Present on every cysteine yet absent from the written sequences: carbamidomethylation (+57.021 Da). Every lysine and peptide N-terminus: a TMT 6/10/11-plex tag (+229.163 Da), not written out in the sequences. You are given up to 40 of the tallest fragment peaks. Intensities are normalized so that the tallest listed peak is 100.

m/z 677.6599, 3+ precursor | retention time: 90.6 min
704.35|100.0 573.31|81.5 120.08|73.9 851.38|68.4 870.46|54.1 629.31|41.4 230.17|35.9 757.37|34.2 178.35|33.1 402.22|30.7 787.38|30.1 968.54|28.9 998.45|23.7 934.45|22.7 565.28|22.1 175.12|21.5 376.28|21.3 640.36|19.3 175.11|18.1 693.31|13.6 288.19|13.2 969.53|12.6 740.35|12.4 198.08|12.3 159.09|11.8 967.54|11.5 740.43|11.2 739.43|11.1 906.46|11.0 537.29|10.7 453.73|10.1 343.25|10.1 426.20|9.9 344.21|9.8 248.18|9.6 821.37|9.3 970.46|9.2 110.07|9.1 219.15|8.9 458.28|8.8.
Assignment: IDDMM[Oxidation]FVLQGQWM[Oxidation]R [0.98]
Molecular formula: C86[13C]4H140N21[15N]O25S3
Calculated monoisotopic mass: 2029.9627 Da
Bond coverage: 10 of 13
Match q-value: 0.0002
Protein match: Cytochrome b-c1 complex subunit 1, mitochondrial (UQCRC1, P31930)
Location: 365-378
Taxon: Homo sapiens
Observed mass: 2029.958 Da
Ions assigned: {"y1": 175.12, "y5": 693.31, "y6": 821.37, "y7": 934.45, "b1": 343.25, "b2": 458.28, "b3": 573.31, "b4": 704.35, "b5": 851.38, "b6": 998.45, "y5-64": 629.31, "y6-64": 757.37, "y7-64": 870.46, "b5-64": 787.38, "a6": 970.46, "imm F": 120.08, "imm W": 159.09, "tag ion": 230.17}

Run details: Species in the dataset: Homo sapiens and Mus musculus. Sample details: material: patient-derived xenograft tumor; clinical group: ER-positive breast cancer; fraction: 05. The digest was prepared with trypsin. The peptide ions were fragmented by HCD; the mass spectrometer was LTQ Orbitrap.